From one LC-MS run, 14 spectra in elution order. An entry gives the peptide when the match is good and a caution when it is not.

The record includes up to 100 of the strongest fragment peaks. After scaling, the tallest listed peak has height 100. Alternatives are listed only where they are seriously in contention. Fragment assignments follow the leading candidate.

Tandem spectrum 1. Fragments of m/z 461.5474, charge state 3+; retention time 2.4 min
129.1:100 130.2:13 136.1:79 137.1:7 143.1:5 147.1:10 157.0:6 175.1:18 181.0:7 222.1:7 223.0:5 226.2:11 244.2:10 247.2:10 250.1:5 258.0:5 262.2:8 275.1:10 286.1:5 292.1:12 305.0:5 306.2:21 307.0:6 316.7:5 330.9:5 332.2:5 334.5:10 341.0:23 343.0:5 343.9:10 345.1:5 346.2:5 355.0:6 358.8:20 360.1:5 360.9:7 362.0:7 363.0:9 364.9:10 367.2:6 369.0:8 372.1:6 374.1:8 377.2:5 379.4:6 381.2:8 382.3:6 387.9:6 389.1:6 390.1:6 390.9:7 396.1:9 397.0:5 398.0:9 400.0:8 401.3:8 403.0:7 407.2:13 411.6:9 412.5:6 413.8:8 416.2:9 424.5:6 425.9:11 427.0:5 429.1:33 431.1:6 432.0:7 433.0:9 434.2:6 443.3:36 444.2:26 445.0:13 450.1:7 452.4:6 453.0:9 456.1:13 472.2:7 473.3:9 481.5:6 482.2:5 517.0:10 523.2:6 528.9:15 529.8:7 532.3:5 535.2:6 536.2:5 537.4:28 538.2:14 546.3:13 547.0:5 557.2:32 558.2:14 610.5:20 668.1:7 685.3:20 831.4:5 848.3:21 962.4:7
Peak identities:
175.1,y1
306.2,y2
443.3,y3
557.2,y4
685.3,y5
848.3,y6
962.4,y7
546.3,y8²⁺
610.5,y9²⁺
292.1,b2
535.2,b4
413.8,b6²⁺
157.0,y1-H2O
275.1,b2-NH3
136.1,imm Y
558.2,y4+i
Candidate: YKENYQNHMR (prob. 0.99)
Precursor mass error: +0.5 ppm
Protein's organism: Homo sapiens

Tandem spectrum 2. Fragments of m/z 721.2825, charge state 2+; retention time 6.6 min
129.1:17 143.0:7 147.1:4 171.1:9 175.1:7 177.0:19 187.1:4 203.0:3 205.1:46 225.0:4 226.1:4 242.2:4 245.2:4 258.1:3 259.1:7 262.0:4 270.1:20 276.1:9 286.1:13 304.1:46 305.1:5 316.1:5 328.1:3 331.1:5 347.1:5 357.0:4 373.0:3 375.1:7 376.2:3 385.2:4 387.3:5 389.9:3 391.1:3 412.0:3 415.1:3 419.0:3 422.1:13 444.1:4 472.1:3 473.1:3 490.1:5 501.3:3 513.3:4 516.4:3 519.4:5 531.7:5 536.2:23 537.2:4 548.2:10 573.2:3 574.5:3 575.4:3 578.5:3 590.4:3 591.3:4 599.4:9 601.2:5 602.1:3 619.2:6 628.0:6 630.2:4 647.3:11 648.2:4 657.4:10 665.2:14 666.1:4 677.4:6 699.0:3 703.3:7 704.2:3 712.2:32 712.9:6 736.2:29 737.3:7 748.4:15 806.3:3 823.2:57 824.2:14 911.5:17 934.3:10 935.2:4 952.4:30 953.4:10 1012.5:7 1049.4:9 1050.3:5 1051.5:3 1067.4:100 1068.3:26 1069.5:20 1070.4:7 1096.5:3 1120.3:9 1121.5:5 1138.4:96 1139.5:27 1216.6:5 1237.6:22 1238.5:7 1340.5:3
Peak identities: nothing assigned
Candidate: no peptide assigned

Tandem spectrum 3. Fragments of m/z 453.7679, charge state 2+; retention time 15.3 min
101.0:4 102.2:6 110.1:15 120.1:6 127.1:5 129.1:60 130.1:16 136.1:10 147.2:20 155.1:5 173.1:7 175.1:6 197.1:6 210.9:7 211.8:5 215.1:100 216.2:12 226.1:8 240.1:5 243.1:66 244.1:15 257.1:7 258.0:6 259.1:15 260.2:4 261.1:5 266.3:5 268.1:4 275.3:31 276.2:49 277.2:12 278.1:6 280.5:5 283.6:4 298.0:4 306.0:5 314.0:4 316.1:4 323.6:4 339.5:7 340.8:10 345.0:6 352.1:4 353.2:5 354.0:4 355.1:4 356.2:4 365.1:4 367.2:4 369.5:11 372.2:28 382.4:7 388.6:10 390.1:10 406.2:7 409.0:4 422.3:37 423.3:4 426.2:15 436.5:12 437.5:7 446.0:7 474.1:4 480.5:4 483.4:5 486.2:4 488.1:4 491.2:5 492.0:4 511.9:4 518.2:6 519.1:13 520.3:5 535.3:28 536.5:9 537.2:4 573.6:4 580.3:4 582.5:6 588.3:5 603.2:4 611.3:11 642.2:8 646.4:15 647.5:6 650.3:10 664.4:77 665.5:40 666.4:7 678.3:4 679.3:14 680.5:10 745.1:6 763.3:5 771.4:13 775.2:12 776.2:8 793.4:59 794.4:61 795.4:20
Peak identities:
147.2,y1
275.3,y2
422.3,y3
535.3,y4
664.4,y5
793.4,y6
243.1,b2
372.2,b3
129.1,y1-H2O
646.4,y5-H2O
215.1,a2
120.1,imm F
423.3,y3+i
536.5,y4+i
647.5,y5-H2O+i
665.5,y5+i
Candidate: IEEIFKK (prob. 0.90)
Precursor mass error: -1.1 ppm

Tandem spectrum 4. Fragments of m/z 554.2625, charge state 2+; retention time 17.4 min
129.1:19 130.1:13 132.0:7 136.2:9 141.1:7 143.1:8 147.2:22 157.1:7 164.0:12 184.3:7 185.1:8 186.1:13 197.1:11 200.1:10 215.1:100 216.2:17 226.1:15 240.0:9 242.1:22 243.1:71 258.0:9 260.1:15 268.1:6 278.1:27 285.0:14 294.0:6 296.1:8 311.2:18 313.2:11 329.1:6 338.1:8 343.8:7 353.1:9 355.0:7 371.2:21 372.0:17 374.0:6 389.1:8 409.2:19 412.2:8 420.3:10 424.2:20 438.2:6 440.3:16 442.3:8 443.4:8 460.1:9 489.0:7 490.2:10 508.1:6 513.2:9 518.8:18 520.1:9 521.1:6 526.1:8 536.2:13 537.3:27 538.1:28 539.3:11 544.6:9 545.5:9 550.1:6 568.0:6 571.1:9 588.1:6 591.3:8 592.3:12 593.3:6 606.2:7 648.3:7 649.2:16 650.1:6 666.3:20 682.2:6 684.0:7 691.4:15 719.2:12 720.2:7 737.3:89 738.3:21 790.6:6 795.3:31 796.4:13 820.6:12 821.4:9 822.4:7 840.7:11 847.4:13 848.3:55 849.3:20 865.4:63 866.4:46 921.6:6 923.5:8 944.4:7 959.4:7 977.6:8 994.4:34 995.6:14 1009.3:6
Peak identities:
147.2,y1
278.1,y2
409.2,y3
538.1,y4
666.3,y5
737.3,y6
865.4,y7
994.4,y8
243.1,b2
371.2,b3
442.3,b4
260.1,y2-H2O
648.3,y5-H2O
649.2,y5-NH3
847.4,y7-H2O
848.3,y7-NH3
353.1,b3-H2O
424.2,b4-H2O
682.2,b6-NH3
944.4,b8-NH3
215.1,a2
545.5,prec-H2O²⁺
539.3,y4+i
650.1,y5-NH3+i
738.3,y6+i
849.3,y7-NH3+i
995.6,y8+i
Candidate: LEQAQEMMK (prob. 0.99)
Precursor mass error: +0.4 ppm
Protein's organism: Homo sapiens

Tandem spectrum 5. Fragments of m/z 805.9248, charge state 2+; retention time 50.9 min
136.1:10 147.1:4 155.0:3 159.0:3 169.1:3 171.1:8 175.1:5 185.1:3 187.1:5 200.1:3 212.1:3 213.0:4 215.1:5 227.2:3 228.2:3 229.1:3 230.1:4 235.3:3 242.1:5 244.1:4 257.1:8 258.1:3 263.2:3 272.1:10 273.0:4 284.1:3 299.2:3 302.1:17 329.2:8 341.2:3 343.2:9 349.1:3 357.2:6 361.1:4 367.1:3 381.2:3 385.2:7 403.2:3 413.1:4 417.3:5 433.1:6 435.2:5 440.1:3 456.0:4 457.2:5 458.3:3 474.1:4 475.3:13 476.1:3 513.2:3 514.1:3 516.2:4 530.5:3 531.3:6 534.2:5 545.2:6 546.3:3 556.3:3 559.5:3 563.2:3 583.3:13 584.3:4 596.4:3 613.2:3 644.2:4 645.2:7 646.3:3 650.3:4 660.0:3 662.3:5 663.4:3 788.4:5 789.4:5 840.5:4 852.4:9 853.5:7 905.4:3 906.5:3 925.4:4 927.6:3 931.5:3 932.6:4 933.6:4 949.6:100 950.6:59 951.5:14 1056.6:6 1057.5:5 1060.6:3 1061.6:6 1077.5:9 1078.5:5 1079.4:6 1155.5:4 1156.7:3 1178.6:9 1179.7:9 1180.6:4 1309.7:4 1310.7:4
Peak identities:
175.1,y1
272.1,y2
385.2,y3
583.3,y5
852.4,y8
949.6,y9
475.3,y9²⁺
1077.5,y10
1178.6,y11
1309.7,y12
171.1,b2
302.1,b3
433.1,b4
534.2,b5
662.3,b6
931.5,y9-H2O
1060.6,y10-NH3
284.1,b3-H2O
516.2,b5-H2O
644.2,b6-H2O
645.2,b6-NH3
584.3,y5+i
646.3,b6-NH3+i
950.6,y9+i
1078.5,y10+i
1310.7,y12+i
Candidate: VAMMTQPPATPTLPR (prob. 0.99)
Precursor mass error: +1.9 ppm
Protein's organism: Homo sapiens

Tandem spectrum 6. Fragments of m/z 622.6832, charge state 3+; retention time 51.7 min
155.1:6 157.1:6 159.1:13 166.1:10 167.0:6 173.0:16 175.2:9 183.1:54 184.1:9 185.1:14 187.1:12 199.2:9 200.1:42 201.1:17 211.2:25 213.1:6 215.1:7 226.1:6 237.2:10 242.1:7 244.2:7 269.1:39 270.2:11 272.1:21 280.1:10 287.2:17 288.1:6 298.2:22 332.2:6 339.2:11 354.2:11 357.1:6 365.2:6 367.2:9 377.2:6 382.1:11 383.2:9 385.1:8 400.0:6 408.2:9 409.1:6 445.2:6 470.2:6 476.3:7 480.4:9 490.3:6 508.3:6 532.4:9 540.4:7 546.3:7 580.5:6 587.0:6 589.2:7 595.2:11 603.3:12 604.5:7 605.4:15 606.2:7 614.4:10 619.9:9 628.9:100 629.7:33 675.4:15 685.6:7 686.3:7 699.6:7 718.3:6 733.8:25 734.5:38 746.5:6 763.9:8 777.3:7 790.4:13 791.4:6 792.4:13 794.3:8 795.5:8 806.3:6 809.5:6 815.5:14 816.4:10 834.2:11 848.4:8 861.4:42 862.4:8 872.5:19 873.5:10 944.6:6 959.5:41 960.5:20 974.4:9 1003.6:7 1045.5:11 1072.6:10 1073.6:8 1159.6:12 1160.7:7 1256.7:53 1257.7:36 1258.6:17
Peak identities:
332.2,y3
532.4,y5
603.3,y6
718.3,y7
815.5,y8
872.5,y9
959.5,y10
480.4,y10²⁺
1072.6,y11
1159.6,y12
580.5,y12²⁺
1256.7,y13
628.9,y13²⁺
685.6,y14²⁺
733.8,y15²⁺
790.4,y16²⁺
834.2,y17²⁺
200.1,b2
287.2,b3
794.3,b8
619.9,y13-H2O²⁺
183.1,b2-NH3
269.1,b3-H2O
382.1,b4-H2O
873.5,y9+i
960.5,y10+i
1073.6,y11+i
1160.7,y12+i
1257.7,y13+i
Candidate: AQSLPLPSLSGPDASLGKK (prob. 0.99)
Precursor mass error: +1.0 ppm
Protein's organism: Homo sapiens

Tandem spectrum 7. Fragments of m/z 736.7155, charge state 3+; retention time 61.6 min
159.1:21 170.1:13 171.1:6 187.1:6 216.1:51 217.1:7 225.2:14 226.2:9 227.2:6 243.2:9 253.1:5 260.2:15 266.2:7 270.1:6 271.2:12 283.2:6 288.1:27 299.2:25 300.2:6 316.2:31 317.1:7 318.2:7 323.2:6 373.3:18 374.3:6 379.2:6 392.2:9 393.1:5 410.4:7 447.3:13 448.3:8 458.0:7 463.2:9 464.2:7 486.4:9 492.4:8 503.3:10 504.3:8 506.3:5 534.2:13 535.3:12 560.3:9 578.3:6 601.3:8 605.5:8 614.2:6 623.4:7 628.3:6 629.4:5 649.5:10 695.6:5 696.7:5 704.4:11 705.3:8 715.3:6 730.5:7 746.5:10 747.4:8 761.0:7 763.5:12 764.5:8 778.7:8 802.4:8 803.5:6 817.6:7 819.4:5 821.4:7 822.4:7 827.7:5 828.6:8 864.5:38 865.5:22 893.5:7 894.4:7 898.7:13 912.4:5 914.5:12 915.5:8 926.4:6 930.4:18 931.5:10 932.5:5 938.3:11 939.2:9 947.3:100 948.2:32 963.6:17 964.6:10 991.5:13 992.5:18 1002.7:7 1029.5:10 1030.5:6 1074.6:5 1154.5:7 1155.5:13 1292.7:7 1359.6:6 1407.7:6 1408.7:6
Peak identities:
260.2,y2
373.3,y3
187.1,y3²⁺
486.4,y4
649.5,y5
763.5,y6
864.5,y7
963.6,y8
1292.7,y12
1407.7,y13
704.4,y13²⁺
898.7,y16²⁺
947.3,y17²⁺
316.2,b2
623.4,b11²⁺
243.2,y2-NH3
746.5,y6-NH3
1074.6,y9-NH3
288.1,a2
159.1,imm W
374.3,y3+i
865.5,y7+i
964.6,y8+i
1408.7,y13+i
Candidate: WEPPKYDGGSQVTNYILLK (prob. 0.99)
Precursor mass error: -0.7 ppm
Protein's organism: Homo sapiens

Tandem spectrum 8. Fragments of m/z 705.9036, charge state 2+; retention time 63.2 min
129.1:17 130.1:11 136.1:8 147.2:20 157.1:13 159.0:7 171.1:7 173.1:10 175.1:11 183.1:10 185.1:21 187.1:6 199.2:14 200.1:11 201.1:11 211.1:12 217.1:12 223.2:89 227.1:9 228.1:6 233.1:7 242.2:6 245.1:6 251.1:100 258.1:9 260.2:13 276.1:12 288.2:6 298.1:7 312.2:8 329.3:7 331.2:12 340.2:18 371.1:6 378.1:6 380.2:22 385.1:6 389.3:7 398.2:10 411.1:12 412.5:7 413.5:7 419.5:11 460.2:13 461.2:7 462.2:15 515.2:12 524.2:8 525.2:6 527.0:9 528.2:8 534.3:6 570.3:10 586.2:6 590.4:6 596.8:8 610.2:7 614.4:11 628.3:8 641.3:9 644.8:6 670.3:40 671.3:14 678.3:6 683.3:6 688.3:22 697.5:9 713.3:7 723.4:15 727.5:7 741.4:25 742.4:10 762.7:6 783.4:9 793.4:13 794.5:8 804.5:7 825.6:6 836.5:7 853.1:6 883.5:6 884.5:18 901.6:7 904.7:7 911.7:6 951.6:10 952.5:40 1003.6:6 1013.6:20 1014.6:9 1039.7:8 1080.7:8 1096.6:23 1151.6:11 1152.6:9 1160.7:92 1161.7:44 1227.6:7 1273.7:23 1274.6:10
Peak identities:
147.2,y1
260.2,y2
331.2,y3
460.2,y4
670.3,y6
783.4,y7
884.5,y8
1013.6,y9
1160.7,y10
1273.7,y11
251.1,b2
398.2,b3
628.3,b5
741.4,b6
951.6,b8
1080.7,b9
1151.6,b10
129.1,y1-H2O
242.2,y2-H2O
233.1,b2-H2O
380.2,b3-H2O
610.2,b5-H2O
723.4,b6-H2O
223.2,a2
713.3,a6
671.3,y6+i
742.4,b6+i
1014.6,y9+i
1152.6,b10+i
1161.7,y10+i
1274.6,y11+i
Candidate: HLFETLPIEALK (prob. 0.99)
Precursor mass error: +0.6 ppm
Protein's organism: Homo sapiens

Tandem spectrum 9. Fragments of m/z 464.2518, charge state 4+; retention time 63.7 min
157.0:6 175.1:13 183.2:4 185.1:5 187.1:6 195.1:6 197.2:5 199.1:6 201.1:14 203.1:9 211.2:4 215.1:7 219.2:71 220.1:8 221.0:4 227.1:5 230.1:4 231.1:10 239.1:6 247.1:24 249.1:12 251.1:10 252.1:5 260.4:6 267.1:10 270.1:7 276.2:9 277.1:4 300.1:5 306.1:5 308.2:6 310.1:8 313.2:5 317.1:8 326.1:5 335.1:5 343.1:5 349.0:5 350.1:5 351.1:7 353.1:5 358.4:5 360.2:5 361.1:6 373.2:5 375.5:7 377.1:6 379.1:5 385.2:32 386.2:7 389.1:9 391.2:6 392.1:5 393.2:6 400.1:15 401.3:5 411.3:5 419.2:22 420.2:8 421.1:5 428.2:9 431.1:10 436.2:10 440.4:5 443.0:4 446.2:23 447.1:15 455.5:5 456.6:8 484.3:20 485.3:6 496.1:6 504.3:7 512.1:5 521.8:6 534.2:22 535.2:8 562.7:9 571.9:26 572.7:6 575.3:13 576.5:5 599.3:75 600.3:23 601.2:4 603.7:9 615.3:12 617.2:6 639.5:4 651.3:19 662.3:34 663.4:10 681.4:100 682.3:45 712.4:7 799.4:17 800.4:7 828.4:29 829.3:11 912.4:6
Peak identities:
175.1,y1
276.2,y2
575.3,y4
662.3,y5
799.4,y6
400.1,y6²⁺
912.4,y7
571.9,y9²⁺
270.1,b2
385.2,b3
484.3,b4
599.3,b5
712.4,b6
157.0,y1-H2O
386.2,b3+i
485.3,b4+i
576.5,y4+i
600.3,b5+i
663.4,y5+i
800.4,y6+i
Candidate: RLDVDITELHSWITR (prob. 0.99)
Precursor mass error: -0.8 ppm
Protein's organism: Homo sapiens

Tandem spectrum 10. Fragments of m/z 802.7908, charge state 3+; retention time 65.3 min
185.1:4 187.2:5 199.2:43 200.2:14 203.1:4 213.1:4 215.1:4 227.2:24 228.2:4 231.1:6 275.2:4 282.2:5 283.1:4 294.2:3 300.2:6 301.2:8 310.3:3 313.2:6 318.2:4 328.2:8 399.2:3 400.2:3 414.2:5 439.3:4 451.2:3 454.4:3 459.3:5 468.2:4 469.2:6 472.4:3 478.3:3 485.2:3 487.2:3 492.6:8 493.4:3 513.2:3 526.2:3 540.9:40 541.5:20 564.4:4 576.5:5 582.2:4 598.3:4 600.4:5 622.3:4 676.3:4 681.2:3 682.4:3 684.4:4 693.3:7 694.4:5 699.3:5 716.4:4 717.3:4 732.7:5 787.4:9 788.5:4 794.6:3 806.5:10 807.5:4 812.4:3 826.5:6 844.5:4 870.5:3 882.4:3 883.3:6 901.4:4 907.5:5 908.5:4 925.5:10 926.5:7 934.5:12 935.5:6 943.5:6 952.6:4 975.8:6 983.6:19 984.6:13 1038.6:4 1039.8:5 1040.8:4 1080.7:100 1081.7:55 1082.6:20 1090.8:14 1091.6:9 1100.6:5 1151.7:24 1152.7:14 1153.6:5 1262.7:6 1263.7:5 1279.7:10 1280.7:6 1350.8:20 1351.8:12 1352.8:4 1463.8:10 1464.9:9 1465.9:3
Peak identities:
275.2,y2
459.3,y4
716.4,y6
787.4,y7
983.6,y9
492.6,y9²⁺
1080.7,y10
540.9,y10²⁺
1151.7,y11
576.5,y11²⁺
1279.7,y12
1350.8,y13
1463.8,y14
1090.8,y21²⁺
227.2,b2
328.2,b3
844.5,b8
943.5,b9
564.4,b11²⁺
439.3,b4-H2O
925.5,b9-H2O
1038.6,b10-H2O
199.2,a2
300.2,a3
788.5,y7+i
984.6,y9+i
1081.7,y10+i
1152.7,y11+i
1280.7,y12+i
1351.8,y13+i
1464.9,y14+i
Candidate: LLTESVNSVIAQAPPVAQEALKK (prob. 0.99)
Precursor mass error: -1.0 ppm
Protein's organism: Homo sapiens

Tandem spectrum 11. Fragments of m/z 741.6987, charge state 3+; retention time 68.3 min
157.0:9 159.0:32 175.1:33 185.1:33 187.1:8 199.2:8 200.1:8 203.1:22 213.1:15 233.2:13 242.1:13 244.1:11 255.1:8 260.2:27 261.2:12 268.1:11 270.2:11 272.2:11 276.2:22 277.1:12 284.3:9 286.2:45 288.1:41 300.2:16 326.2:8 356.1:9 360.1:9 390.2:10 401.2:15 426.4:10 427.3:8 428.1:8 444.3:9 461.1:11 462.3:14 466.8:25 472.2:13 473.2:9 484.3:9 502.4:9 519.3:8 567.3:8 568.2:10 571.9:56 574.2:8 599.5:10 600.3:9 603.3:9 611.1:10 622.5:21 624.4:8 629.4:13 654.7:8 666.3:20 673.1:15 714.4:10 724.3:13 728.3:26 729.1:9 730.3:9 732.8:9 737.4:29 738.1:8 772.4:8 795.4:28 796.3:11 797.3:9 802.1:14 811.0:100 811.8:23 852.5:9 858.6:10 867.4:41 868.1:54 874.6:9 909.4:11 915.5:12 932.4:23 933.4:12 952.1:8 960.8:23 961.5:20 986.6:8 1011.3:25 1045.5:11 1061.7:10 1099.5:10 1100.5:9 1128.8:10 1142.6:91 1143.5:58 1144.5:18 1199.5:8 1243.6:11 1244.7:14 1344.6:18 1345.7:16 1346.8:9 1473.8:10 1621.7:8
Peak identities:
175.1,y1
276.2,y2
519.3,y4
260.2,y4²⁺
666.3,y5
795.4,y6
932.4,y7
466.8,y7²⁺
1045.5,y8
1142.6,y9
571.9,y9²⁺
1243.6,y10
622.5,y10²⁺
1344.6,y11
673.1,y11²⁺
1473.8,y12
737.4,y12²⁺
811.0,y13²⁺
867.4,y14²⁺
960.8,y15²⁺
1011.3,y16²⁺
1061.7,y17²⁺
203.1,b2
603.3,b5
185.1,b2-H2O
286.2,b3-H2O
472.2,b4-H2O
462.3,a4
159.0,imm W
796.3,y6+i
933.4,y7+i
1143.5,y9+i
1345.7,y11+i
Candidate: TTTWLFETTPLHEFNETR (prob. 0.99)
Precursor mass error: +4.4 ppm
Protein's organism: Homo sapiens

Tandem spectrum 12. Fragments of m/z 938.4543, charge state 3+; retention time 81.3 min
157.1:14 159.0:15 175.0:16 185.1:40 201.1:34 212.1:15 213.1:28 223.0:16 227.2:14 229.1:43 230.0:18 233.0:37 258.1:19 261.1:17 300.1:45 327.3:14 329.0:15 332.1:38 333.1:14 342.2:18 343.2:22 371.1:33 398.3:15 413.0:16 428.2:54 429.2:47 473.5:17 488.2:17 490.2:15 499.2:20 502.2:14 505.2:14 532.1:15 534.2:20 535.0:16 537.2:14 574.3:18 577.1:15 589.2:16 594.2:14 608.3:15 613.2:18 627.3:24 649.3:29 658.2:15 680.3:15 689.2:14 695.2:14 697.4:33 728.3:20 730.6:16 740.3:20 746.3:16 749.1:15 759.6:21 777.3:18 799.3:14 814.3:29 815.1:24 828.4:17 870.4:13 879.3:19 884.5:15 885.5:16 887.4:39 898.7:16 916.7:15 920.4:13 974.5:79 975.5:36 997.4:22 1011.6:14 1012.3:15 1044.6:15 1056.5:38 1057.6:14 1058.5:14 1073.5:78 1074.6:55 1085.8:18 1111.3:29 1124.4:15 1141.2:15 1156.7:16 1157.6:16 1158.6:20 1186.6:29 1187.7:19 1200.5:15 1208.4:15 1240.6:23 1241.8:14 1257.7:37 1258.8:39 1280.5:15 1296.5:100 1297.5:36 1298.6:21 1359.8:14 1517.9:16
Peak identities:
490.2,y4
627.3,y5
740.3,y6
887.4,y7
974.5,y8
1073.5,y9
537.2,y9²⁺
1186.6,y10
1257.7,y11
1517.9,y13
759.6,y13²⁺
1156.7,y20²⁺
229.1,b2
300.1,b3
371.1,b4
502.2,b5
1296.5,b12
649.3,b12²⁺
697.4,b13²⁺
814.3,b15²⁺
920.4,b17²⁺
258.1,y2-NH3
870.4,y7-NH3
1056.5,y9-NH3
1240.6,y11-NH3
728.3,b7-NH3
201.1,a2
343.2,a4
589.2,a6
975.5,y8+i
1057.6,y9-NH3+i
1074.6,y9+i
1187.7,y10+i
1241.8,y11-NH3+i
1297.5,b12+i
Candidate: DLAAMDKDSFSDPYAIVSFLHQSQK (prob. 0.99)
Precursor mass error: +1.2 ppm
Protein's organism: Homo sapiens

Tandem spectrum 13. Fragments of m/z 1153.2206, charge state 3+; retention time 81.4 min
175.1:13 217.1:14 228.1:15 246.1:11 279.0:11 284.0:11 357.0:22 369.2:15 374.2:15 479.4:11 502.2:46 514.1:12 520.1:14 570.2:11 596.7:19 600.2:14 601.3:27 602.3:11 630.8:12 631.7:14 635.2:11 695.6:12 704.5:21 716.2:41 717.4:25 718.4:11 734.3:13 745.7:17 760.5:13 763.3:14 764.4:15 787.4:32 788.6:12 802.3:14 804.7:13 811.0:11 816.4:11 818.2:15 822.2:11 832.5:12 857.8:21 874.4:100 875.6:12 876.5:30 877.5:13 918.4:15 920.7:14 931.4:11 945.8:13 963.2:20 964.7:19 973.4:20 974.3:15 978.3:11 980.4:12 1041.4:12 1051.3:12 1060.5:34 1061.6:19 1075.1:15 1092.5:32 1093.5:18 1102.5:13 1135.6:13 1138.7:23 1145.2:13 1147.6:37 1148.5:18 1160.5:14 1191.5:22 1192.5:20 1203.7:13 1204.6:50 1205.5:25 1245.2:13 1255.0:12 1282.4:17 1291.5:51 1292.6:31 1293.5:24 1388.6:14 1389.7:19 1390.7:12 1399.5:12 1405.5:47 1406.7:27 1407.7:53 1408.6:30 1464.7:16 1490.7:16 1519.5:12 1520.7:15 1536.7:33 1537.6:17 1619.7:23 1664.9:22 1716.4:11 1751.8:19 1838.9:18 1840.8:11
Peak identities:
175.1,y1
246.1,y2
374.2,y3
502.2,y4
601.3,y5
716.2,y6
787.4,y7
874.4,y8
973.4,y9
1060.5,y10
1147.6,y11
1204.6,y12
1405.5,y14
1536.7,y15
1664.9,y16
1751.8,y17
1838.9,y18
228.1,b2
600.2,b5
763.3,b6
1092.5,b9
1191.5,b10
1407.7,b12
704.5,b12²⁺
1520.7,b13
1619.7,b14
1388.6,y14-NH3
1389.7,b12-H2O
1075.1,b19-H2O²⁺
876.5,y17²⁺ or b7
1291.5,y13 or y25²⁺
602.3,y5+i
875.6,y8+i
974.3,y9+i
1061.6,y10+i
1093.5,b9+i
1148.5,y11+i
1192.5,b10+i
1205.5,y12+i
1390.7,b12-H2O+i
1406.7,y14+i
1408.6,b12+i
1537.6,y15+i
Candidate: NLEKDYISEVSEIVSSQMNSGSSVSADVQQAR (prob. 0.99)
Precursor mass error: +2.5 ppm
Protein's organism: Homo sapiens

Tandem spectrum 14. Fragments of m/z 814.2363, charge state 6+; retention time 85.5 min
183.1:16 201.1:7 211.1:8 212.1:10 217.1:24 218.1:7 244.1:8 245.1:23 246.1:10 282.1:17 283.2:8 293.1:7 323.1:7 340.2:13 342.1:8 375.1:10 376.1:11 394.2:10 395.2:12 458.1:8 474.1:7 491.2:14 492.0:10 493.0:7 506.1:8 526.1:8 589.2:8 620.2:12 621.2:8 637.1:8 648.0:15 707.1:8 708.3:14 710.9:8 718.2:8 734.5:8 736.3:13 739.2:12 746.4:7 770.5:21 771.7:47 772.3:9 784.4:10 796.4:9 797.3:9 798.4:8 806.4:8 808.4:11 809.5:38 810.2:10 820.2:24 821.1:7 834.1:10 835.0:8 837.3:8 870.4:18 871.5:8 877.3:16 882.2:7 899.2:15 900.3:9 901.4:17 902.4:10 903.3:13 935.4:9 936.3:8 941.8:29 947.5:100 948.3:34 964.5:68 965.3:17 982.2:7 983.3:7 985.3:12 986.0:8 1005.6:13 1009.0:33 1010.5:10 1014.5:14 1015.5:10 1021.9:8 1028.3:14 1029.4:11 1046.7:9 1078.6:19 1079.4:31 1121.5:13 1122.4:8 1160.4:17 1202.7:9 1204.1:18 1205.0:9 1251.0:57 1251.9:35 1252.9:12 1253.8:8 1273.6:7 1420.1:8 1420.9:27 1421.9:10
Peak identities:
770.5,y6
820.2,y13²⁺
1005.6,y16²⁺
1251.0,y20²⁺
947.5,y23³⁺
1009.0,y25³⁺
375.1,b3
474.1,b4
589.2,b5
736.3,b6
899.2,b7
1028.3,b8
718.2,b6-H2O
882.2,b7-NH3
900.3,b7+i
1029.4,b8+i
Candidate: MNEVDFYEPFMDEPIAIPNKPYTEEELVEFVKEHQRPTLR (prob. 0.99)
Precursor mass error: +4.7 ppm
Protein's organism: Homo sapiens

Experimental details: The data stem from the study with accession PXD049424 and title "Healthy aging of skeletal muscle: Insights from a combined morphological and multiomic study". Sample from Homo sapiens. The sample: material: skeletal muscle biopsy; clinical group: healthy (no neuromuscular disorder); extract: whole tissue protein lysate, tryptic digest. Protease: trypsin. Tandem mass spectra were obtained on Orbitrap Fusion Lumos by means of HCD fragmentation. Fragment tolerance: 0.5 m/z.